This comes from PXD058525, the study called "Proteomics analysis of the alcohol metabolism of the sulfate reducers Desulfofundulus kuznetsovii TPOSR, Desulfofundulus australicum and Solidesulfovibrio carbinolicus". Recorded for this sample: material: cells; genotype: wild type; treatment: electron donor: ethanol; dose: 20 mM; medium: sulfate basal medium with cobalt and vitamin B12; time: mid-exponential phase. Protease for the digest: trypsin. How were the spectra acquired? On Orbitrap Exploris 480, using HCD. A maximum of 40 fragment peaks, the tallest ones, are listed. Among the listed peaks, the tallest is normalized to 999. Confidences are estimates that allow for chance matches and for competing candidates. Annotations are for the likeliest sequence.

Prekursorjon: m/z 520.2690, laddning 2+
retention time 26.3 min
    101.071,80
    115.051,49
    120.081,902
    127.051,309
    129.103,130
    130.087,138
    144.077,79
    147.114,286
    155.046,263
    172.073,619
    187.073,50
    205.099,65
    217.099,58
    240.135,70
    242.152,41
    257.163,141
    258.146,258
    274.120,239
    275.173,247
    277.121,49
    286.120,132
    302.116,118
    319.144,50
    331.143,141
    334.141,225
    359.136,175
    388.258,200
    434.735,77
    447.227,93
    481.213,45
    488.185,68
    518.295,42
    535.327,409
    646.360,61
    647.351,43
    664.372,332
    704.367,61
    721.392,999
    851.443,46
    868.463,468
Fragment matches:
  147.11 y1 +K
  275.17 y2 +Q
  388.26 y3 +L
  535.33 y4 +F
  664.37 y5 +E
  721.39 y6 +G
  868.46 y7 +F
  434.74 y7 2+
  172.07 b2 +GN
  319.14 b3 +F
  129.10 y1-H2O
  130.09 y1-NH3
  257.16 y2-H2O
  258.15 y2-NH3
  518.30 y4-NH3
  646.36 y5-H2O
  704.37 y6-NH3
  851.44 y7-NH3
  155.05 b2-NH3
  302.12 b3-NH3
  359.14 b4-NH3
  488.19 b5-NH3
  144.08 a2
  187.07 int(GE)
  205.10 int(FG)
  242.15 int(LQ)
  277.12 int(EF)
  334.14 int(FGE)
  447.23 int(GEFL)
  481.21 int(FGEF)
  101.07 Q immonium
  120.08 F immonium
Candidates:
#1 GNFGEFLQK	secure
Mods: none; Elemental formula: C48H70N12O14; Theoretical neutral mass: 1038.5134 Da; Share of listed intensity explained: 87%; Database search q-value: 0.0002; Residues the ladder does not order: G1-N2